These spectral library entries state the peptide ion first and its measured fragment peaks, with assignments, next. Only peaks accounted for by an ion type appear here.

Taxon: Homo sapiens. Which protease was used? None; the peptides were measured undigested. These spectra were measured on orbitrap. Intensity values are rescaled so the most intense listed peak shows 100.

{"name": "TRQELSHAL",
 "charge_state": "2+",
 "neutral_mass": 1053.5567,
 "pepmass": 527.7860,
 "peaks": {"84.045": [14, "immonium E-H2O"], "86.097": [27, "immonium L/I"], "101.071": [18, "immonium Q"], "102.055": [4, "immonium E"], "110.072": [44, "immonium H"], "132.102": [17, "y1"], "203.139": [16, "y2"], "340.198": [4, "y3"], "417.714": [17, "b7-H2O(2+)"], "426.720": [40, "b7(2+)"], "515.256": [4, "b4"], "628.342": [9, "b5"], "697.362": [14, "b6-H2O"], "715.374": [39, "b6"], "824.437": [49, "a7"], "852.432": [6, "b7"], "895.475": [12, "a8"], "923.469": [41, "b8"], "1054.566": [100, "parent"]}}
Assignment confidence: fairly high, 95%

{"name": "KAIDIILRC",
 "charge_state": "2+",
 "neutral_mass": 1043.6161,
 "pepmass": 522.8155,
 "peaks": {"182.129": [5, "b2-H2O"], "183.113": [8, "b2-NH3"], "199.181": [2, "internal-II-CO"], "200.140": [8, "b2"], "201.124": [4, "internal-ID-CO"], "227.176": [3, "internal-II"], "229.119": [4, "internal-ID"], "261.102": [4, "y2-NH3"], "278.129": [3, "y2"], "285.229": [2, "a3"], "295.214": [4, "b3-H2O"], "296.198": [2, "b3-NH3"], "300.156": [7, "internal-AID"], "313.224": [4, "b3"], "342.203": [9, "internal-IDI"], "374.186": [5, "y3-NH3"], "391.213": [5, "y3"], "411.224": [2, "b4-NH3"], "413.240": [7, "internal-AIDI"], "428.251": [3, "b4"], "455.287": [3, "internal-IDII"], "487.271": [2, "y4-NH3"], "504.298": [13, "y4"], "514.305": [2, "parent-NH3(2+)"], "541.336": [2, "b5"], "617.382": [52, "y5"], "715.383": [3, "y6-NH3"], "732.409": [59, "y6"], "845.493": [71, "y7"], "916.530": [100, "y8"], "1044.625": [5, "parent"]}}
Assignment confidence: high, 99%

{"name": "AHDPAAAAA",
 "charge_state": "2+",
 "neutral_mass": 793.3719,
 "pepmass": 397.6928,
 "peaks": {"70.066": [54, "immonium P"], "90.056": [42, "y1"], "110.072": [48, "immonium H"], "143.082": [19, "y2-H2O"], "161.092": [75, "y2"], "209.104": [19, "b2"], "240.135": [12, "internal-PAA"], "311.171": [15, "internal-PAAA"], "324.131": [45, "b3"], "382.209": [11, "internal-PAAAA"], "492.221": [22, "b5"], "535.261": [21, "a6"], "563.258": [90, "b6"], "606.298": [29, "a7"], "634.295": [100, "b7"]}}
Assignment confidence: fairly high, 95%